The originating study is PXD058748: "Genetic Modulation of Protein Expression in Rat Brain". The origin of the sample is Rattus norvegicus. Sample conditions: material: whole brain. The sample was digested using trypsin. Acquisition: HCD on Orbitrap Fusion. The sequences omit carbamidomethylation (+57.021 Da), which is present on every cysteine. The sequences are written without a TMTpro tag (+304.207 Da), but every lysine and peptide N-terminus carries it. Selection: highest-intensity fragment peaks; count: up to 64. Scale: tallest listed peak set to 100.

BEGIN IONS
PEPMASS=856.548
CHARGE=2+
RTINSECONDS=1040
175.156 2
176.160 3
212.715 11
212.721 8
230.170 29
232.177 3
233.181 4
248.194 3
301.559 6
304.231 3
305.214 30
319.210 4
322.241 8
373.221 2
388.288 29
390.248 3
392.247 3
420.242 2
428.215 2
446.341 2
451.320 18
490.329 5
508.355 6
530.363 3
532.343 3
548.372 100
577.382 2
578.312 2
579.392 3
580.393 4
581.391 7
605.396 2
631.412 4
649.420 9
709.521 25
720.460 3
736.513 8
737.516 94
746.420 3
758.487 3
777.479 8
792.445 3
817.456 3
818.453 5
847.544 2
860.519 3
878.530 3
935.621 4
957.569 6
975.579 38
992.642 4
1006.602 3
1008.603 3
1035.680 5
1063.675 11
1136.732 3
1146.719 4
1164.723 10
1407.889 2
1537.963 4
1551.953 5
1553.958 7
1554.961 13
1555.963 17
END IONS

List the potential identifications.
KPTGATPK (prob. 99%)

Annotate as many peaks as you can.
548.372 y2, 737.516 b1, 975.579 y7, 305.214 cleaved tag, 709.521 a1, 451.320 y1, 1063.675 b5, 1164.723 b6, 649.420 y3, 777.479 y5, 957.569 y7-H2O, 1035.680 a5, 992.642 b4, 935.621 b3, 631.412 y3-H2O, 1146.719 b6-H2O, 720.460 y4, 1136.732 a6, 532.343 b5(2+), 860.519 y6-H2O, 530.363 y2-H2O, 878.530 y6, 847.544 prec-H2O(2+), 428.215 int(PTGAT)

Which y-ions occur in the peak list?
y1, y2, y3, y4, y5, y6 and y7.

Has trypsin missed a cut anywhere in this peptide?
The peptide contains none.

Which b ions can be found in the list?
b1, b3, b4, b5 and b6.

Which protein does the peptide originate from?
Histone H1.5 (H1-5, D3ZBN0), residues 129 to 136.